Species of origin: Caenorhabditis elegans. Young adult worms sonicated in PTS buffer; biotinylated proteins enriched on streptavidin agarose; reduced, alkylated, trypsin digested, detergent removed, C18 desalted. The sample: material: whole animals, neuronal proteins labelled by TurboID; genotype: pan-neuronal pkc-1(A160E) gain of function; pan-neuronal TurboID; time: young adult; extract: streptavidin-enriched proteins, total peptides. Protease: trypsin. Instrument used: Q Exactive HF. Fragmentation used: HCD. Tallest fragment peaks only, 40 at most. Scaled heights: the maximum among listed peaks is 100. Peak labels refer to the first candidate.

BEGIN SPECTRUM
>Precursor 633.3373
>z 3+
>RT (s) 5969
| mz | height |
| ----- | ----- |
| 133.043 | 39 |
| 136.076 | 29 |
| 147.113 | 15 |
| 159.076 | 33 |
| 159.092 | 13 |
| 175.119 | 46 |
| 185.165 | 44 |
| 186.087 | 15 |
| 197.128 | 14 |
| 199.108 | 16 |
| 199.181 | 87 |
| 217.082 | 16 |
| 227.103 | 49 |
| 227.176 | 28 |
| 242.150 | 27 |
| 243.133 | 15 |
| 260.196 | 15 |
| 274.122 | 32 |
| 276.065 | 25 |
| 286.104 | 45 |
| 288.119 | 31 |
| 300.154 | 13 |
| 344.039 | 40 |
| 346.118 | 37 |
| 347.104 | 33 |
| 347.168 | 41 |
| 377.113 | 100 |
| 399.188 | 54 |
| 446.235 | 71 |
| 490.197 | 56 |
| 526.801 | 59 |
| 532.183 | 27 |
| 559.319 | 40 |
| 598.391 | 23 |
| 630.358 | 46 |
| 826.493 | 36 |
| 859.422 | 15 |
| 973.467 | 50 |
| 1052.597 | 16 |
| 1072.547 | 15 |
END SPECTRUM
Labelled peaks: y1 +R = 175.119, y3 +GD = 347.168, y4 +V = 446.235, y5 +I = 559.319, y6 +A = 630.358, y8 +ND = 859.422, y9 +N = 973.467, y10 +V = 1072.547, b2 +LI = 227.176, a2 = 199.181, AVA internal = 242.150, VAE internal = 300.154
Best match: LITAVAEQVNNDAIVGDR, probability 99%
Theoretical neutral mass: 1896.9905 Da
Error: -0.2 ppm
Explained intensity: 34%
Protein: Alpha-1,4 glucan phosphorylase (pygl-1, Q9N5U1)
Residues: 660-677
Protein's organism: Caenorhabditis elegans